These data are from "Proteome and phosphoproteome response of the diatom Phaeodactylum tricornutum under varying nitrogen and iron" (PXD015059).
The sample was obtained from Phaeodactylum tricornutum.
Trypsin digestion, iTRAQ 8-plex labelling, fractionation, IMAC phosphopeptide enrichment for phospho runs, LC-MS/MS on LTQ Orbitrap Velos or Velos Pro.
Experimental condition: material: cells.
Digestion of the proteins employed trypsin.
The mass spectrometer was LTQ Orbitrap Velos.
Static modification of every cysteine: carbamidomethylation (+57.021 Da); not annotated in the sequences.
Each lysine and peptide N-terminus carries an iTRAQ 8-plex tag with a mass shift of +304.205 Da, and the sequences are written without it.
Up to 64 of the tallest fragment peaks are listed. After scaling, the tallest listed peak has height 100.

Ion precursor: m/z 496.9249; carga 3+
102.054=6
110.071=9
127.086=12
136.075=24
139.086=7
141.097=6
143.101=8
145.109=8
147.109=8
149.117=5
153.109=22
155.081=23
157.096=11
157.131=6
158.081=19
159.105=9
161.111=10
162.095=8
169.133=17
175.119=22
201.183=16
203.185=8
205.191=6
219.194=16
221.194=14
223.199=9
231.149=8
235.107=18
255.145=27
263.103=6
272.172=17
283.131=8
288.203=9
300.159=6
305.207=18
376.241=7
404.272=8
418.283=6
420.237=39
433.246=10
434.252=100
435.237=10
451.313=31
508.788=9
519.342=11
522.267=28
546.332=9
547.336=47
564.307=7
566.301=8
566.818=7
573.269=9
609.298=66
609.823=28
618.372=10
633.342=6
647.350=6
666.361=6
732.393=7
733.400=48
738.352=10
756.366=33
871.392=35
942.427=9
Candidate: ELADFSSYPR, 99%
Elemental formula: C60[13C]7H101N16[15N]O21; Theoretical neutral mass: 1487.7563 Da; Explained intensity: 51%; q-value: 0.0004; Source protein: Heat shock protein Hsp20 (HSP20C, B5Y472); Species: Phaeodactylum tricornutum; Measured neutral mass: 1487.753 Da; Residues the ladder does not order: none
Marked peaks: 434.25 -> b(1) | 609.30 -> y(5) | 733.40 -> b(4) | 547.34 -> b(2) | 871.39 -> y(7) | 756.37 -> y(6) | 522.27 -> y(4) | 255.15 -> y(2)-NH3 | 136.08 -> immonium Y | 175.12 -> y(1) | 235.11 -> int(FS) | 272.17 -> y(2) | 519.34 -> a(2) | 738.35 -> y(6)-H2O | 435.24 -> y(3) | 618.37 -> b(3) | 942.43 -> y(8) | 102.05 -> immonium E | 263.10 -> int(DF)